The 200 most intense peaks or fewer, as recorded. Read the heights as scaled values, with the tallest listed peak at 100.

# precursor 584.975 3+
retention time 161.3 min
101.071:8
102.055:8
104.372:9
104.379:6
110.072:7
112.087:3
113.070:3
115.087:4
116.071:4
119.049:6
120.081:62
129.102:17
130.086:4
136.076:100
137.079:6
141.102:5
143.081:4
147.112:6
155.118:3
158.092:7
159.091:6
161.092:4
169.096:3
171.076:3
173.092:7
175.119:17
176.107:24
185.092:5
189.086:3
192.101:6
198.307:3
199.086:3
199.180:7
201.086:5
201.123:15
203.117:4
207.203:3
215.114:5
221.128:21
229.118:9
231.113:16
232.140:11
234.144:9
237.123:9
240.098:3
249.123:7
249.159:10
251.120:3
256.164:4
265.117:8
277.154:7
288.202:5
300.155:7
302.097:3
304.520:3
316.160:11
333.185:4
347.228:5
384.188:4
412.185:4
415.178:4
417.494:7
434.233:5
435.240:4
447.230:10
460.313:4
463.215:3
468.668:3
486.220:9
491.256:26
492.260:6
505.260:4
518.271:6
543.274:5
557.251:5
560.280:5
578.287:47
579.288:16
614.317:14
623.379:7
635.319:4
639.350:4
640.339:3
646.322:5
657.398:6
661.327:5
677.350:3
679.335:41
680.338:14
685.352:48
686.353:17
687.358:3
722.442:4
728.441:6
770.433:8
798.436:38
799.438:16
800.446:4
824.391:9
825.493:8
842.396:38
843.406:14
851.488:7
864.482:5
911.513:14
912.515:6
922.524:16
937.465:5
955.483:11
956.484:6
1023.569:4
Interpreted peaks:
112.087  imm(R-NH3)
115.087  internal AA-CO
136.076  imm(Y)
137.079  imm(Y) isotope
143.081  internal AA
158.092  y1-NH3+
161.092  internal TS-CO
171.076  internal TS-H2O
175.119  y1+
189.086  internal TS
201.123  internal DL-CO
215.114  y2-NH3+
229.118  internal DL
232.140  y2+
237.123  y5-H2O++
249.159  internal LY-CO
256.164  internal LAA
265.117  internal YT
277.154  internal LY
300.155  internal DLA
302.097  internal ADD
316.160  y3-NH3+
333.185  y3+
412.185  b4-H2O+
415.178  internal ADDL
434.233  y4+
491.256  y5+
492.260  y5+ isotope
543.274  b5+
560.280  y6-H2O+
578.287  y6+
579.288  y6+ isotope
614.317  b6+
661.327  y7-H2O+
679.335  y7+
680.338  y7+ isotope
685.352  b7+
686.353  b7+ isotope
687.358  b7+ 2nd isotope
770.433  a8+
798.436  b8+
799.438  b8+ isotope
800.446  b8+ 2nd isotope
824.391  y8-H2O+
842.396  y8+
843.406  y8+ isotope
911.513  b9+
912.515  b9+ isotope
937.465  y9-H2O+
955.483  y9+
956.484  y9+ isotope
Suggested sequence: KADDLAAILYTSGTTGR
Match confidence: secure, 99%
PTMs: none | Theoretical neutral mass: 1751.9054 Da | Source protein: Malonyl-CoA synthase (L490_3206, A0ABR4R9R2) | Position in protein: 155-171 | Neutral mass: 1751.903 Da | Residues whose order the peaks leave open: K1-L5

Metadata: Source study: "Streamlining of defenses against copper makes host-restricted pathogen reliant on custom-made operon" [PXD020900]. Source species: Bordetella bronchiseptica. The study examines how Bordetella species cope with copper excess. Bacteria grown in Stainer-Scholte medium with or without 2 mM CuSO4 were analysed by shotgun proteomics of soluble and insoluble fractions to find copper-induced proteins. The sample: material: cells; medium: Stainer-Scholte medium. Enzyme used for proteolysis: trypsin. Instrument for these spectra: Q Exactive.